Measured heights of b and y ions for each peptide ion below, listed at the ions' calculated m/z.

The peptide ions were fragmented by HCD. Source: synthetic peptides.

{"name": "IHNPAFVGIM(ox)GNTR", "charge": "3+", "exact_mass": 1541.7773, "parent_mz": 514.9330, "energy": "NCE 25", "mz_array": [175.119,251.150,267.145,276.167,297.637,340.679,354.179,365.193,382.690,390.210,418.724,432.224,447.231,462.246,475.266,505.758,533.283,548.784,589.803,594.266,680.352,707.350,764.372,779.420,836.441,863.440,949.525,1010.509], "intensity_array": [40,110,30,10,220,60,160,160,140,90,140,190,509,10,50,70,290,10,20,999,619,140,689,180,609,100,70,20], "ann": ["y1","b2","b5^2","y2","y5^2","b6^2","y6^2","b3","y7^2","y3","b8^2","y8^2","y4","b4","b9^2","y9^2","b5","b10^2","y11^2","y5","b6","y6","y7","b7","b8","y8","b9","y9"]}

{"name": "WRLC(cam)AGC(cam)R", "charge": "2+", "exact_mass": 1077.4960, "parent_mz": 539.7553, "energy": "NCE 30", "mz_array": [175.119,343.188,372.684,392.171,446.716,452.699,456.272,463.208,616.302,623.239,687.340,736.323,744.361,904.392], "intensity_array": [529,290,30,110,120,30,60,140,110,330,160,999,290,320], "ann": ["y1","b2","b6^2","y3","y7^2","b7^2","b3","y4","b4","y5","b5","y6","b6","b7"]}

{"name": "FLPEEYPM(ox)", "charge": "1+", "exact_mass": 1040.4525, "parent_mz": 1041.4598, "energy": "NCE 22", "mz_array": [263.106,426.169,555.212,616.298,779.361,781.307,876.414], "intensity_array": [559,250,50,90,999,839,50], "ann": ["y2","y3","y4","b5","b6","y6","b7"]}

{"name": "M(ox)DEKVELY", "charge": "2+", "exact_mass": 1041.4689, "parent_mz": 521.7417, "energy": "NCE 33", "mz_array": [182.081,263.070,295.165,374.663,392.112,431.205,520.207,619.276,651.371,748.318,780.414,861.402,895.441], "intensity_array": [999,150,230,80,190,20,80,140,60,529,60,170,40], "ann": ["y1","b2","y2","b6^2","b3","b7^2","b4","b5","y5","b6","y6","b7","y7"]}